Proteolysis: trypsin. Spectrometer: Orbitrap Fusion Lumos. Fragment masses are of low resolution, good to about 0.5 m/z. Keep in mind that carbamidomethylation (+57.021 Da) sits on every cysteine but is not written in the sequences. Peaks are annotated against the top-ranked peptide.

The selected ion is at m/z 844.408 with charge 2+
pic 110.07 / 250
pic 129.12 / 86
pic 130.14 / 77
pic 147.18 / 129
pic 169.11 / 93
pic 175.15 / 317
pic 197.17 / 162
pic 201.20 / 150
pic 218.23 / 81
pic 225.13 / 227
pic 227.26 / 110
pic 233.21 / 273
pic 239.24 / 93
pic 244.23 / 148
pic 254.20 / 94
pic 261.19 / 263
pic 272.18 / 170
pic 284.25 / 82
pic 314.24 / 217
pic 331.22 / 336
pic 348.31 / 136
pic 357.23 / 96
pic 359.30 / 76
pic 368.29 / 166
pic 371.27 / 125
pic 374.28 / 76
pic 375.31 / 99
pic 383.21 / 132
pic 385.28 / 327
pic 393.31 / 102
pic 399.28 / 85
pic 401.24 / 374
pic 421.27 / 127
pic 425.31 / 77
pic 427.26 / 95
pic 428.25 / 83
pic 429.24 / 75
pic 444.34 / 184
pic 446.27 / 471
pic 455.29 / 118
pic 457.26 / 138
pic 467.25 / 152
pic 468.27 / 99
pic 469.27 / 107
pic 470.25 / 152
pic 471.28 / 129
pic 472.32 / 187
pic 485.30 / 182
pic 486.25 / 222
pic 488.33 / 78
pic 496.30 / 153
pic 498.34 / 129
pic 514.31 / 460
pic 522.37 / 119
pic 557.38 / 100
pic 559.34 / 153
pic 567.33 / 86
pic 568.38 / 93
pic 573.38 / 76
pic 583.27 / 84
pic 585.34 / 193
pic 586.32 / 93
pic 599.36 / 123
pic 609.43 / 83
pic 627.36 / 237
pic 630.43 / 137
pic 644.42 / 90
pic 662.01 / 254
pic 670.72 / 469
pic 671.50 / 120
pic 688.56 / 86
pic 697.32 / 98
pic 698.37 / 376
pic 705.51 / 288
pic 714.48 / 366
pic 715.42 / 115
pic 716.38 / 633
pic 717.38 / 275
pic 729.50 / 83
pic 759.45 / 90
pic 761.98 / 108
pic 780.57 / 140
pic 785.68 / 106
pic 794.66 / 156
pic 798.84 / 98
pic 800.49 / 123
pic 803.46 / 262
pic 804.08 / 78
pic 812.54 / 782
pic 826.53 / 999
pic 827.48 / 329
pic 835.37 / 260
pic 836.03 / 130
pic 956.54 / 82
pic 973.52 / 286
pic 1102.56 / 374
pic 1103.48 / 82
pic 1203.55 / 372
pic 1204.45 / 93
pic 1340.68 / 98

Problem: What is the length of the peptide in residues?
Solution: 15 residues in total.

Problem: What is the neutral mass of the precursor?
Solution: The m/z less the proton mass (1.00728), all multiplied by 2, is 1686.801 Da.

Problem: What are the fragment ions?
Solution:
  175.15 y1 +R
  385.28 y3 +PL
  472.32 y4 +S
  559.34 y5 +S
  630.43 y6 +A
  717.38 y7 +S
  359.30 y7 2+
  973.52 y9 +QQ
  1102.56 y10 +E
  1203.55 y11 +T
  1340.68 y12 +H
  670.72 y12 2+
  714.48 y13 2+ +S
  261.19 b2 +M(ox)L
  348.31 b3 +S
  485.30 b4 +H
  586.32 b5 +T
  455.29 y4-NH3
  956.54 y9-NH3
  467.25 b4-H2O
  697.32 b6-H2O
  233.21 a2
  457.26 a4
  835.37 precursor-H2O 2+
  110.07 H immonium
  1103.48 y10 M+1
  1204.45 y11 M+1

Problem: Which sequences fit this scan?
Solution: M(ox)LSHTEQQSASSPLR, almost certain, 99%

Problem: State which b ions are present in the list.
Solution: b2, b3, b4 and b5.

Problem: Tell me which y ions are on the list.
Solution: y1, y3, y4, y5, y6, y7, y9, y10, y11, y12 and y13.

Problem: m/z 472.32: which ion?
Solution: Assignment for m/z 472.32: y4, i.e. the last 4 residues (SPLR), charge 1+.